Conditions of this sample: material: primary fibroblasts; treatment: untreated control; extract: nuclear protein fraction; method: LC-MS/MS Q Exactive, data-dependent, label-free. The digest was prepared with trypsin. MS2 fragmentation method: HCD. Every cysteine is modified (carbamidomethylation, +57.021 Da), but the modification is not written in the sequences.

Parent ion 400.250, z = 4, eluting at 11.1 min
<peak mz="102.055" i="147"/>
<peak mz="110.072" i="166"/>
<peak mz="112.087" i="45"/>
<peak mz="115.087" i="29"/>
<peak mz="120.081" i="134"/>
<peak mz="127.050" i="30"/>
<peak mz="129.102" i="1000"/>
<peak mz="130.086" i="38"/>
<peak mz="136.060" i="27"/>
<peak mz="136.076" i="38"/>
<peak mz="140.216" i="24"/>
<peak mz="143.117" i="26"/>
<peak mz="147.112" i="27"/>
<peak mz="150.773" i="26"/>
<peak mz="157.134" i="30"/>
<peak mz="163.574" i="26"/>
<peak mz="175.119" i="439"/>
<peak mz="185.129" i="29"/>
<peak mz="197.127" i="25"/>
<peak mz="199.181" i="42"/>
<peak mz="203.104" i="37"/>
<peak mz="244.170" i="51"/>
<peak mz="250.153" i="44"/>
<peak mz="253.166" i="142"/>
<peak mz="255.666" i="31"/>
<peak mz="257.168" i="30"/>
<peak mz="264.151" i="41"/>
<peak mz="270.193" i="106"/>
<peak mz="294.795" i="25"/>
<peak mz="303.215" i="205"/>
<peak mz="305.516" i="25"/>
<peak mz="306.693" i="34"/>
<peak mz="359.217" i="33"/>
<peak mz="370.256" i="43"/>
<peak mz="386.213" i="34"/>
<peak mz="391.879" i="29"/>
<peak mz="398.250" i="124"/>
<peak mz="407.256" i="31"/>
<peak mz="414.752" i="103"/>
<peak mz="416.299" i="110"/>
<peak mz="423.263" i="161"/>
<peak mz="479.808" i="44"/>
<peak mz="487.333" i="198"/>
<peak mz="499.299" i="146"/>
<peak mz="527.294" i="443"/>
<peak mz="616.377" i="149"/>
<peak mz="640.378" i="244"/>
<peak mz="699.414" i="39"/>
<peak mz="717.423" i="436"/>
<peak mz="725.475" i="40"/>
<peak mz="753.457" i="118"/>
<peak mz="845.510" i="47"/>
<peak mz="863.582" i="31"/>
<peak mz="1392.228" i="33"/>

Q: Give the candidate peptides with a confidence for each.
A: LRQELLKTEALKR
Match confidence: 99%
Also possible: nothing close

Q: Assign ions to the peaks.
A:
- 102.055: immonium E
- 112.087: immonium R-17
- 157.134: int AL-28
- 175.119: y1
- 185.129: int AL
- 244.170: y4^2
- 253.166: b2-17
- 264.151: b4^2
- 270.193: b2
- 303.215: y2
- 359.217: y6^2
- 370.256: a3
- 398.250: b3
- 414.752: y7-17^2
- 416.299: y3
- 423.263: y7^2
- 479.808: y8^2
- 487.333: y4
- 499.299: a4
- 527.294: b4
- 616.377: y5
- 640.378: b5
- 699.414: y6-18
- 717.423: y6
- 753.457: b6
- 845.510: y7

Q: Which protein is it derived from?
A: Death-associated protein kinase 3 (DAPK3, O43293), residues 381 to 393.

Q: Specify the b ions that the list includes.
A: b2, b3, b4, b5 and b6.

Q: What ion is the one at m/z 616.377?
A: m/z 616.377: y5, the last 5 residues (EALKR), charge 1+.